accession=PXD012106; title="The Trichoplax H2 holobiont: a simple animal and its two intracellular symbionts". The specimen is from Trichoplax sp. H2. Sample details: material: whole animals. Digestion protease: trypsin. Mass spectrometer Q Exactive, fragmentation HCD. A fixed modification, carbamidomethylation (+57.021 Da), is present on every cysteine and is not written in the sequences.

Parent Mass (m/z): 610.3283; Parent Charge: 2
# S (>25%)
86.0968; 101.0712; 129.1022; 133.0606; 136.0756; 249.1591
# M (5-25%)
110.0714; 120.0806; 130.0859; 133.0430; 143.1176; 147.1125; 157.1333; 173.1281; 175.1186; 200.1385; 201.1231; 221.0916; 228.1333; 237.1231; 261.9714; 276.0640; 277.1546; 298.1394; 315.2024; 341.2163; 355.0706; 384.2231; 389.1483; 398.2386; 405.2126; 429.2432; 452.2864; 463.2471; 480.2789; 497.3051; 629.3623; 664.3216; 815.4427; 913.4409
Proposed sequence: YLQWSINPAK (0.99)
Modifications: none
Monoisotopic mass: 1218.6397 Da
Precursor error: +1.9 ppm
Share of listed intensity explained: 64%
Observed mass: 1218.642 Da
Annotated peaks: 147.11 is y1+ +K, 315.20 is y3+ +PA, 429.24 is y4+ +N, 629.36 is y6+ +SI, 815.44 is y7+ +W, 277.15 is b2+ +YL, 405.21 is b3+ +Q, 129.10 is y1-H2O+, 130.09 is y1-NH3+, 200.14 is y2-H2O+, 201.12 is y2-NH3+, 463.25 is y8-H2O++, 249.16 is a2+, 228.13 is internal IN, 86.10 is imm. L/I, 101.07 is imm. Q, 136.08 is imm. Y